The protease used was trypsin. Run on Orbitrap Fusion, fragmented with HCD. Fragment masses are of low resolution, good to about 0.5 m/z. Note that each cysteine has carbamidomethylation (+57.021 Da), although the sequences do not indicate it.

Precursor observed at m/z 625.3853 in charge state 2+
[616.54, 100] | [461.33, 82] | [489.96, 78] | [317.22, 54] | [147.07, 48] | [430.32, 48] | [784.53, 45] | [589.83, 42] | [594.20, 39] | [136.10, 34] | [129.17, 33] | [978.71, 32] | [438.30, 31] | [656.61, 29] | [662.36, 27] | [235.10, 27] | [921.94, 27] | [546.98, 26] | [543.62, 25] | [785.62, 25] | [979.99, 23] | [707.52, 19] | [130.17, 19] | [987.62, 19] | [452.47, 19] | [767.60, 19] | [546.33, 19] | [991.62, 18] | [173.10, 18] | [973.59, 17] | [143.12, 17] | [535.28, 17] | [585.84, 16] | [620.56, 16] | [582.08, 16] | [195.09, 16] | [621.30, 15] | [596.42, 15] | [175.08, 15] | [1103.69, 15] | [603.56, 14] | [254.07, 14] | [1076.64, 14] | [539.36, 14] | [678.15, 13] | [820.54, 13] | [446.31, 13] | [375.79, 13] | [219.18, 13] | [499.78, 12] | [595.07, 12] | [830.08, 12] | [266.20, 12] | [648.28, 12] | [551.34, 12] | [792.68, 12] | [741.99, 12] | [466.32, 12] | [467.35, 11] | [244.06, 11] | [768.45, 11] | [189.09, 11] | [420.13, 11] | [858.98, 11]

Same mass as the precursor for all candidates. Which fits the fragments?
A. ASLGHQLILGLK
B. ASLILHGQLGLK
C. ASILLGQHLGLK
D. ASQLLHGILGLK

A fits best.

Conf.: 99%
Fragment matches: y1-H2O 129.17, y1 147.07, b3-H2O 254.07, y3 317.22, y4 430.32, a5 438.30, y8 2+ 461.33, b5 466.32, y9 2+ 489.96, y5 543.62, y11 2+ 589.83, b6 594.20, b6 13C 595.07, p-H2O 2+ 616.54, y6 656.61, b7 707.52, y7-NH3 767.60, y7-NH3 13C 768.45, y7 784.53, y7 13C 785.62, b8 820.54, b10-NH3 973.59, y9 978.71, b11 1103.69